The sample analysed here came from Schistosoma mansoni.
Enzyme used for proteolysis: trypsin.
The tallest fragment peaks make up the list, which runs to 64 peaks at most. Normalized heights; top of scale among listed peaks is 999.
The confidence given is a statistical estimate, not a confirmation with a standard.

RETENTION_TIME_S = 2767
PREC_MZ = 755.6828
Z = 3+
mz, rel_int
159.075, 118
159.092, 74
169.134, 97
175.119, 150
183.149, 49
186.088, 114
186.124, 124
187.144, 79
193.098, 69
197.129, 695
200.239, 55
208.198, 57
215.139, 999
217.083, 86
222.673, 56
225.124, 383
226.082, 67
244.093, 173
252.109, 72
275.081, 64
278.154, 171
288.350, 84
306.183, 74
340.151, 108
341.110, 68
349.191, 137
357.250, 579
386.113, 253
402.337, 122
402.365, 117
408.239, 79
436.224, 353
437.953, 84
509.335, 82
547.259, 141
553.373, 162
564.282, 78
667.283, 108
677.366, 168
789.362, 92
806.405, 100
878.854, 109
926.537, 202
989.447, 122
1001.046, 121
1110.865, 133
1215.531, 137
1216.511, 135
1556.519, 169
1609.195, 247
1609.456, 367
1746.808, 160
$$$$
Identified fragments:
m/z 278.154: y2 +MK
m/z 349.191: y3 +A
m/z 436.224: y4 +S
m/z 564.282: y5 +Q
m/z 677.366: y6 +I
m/z 806.405: y7 +E
m/z 547.259: y5-NH3
m/z 225.124: b2-H2O
m/z 340.151: b3-H2O
m/z 215.139: a2
Top hit: EIDQNSDDRIDASEIQSAMK
Certainty: good
Calculated mass: 2264.0227 Da; Error: +1.7 ppm; Intensity explained: 31%; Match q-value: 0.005; Protein match: Mitochondrial carrier protein-related (G4VEN7); Position in protein: 87-106; Stretches of unproven order: E1-S13, M19-K20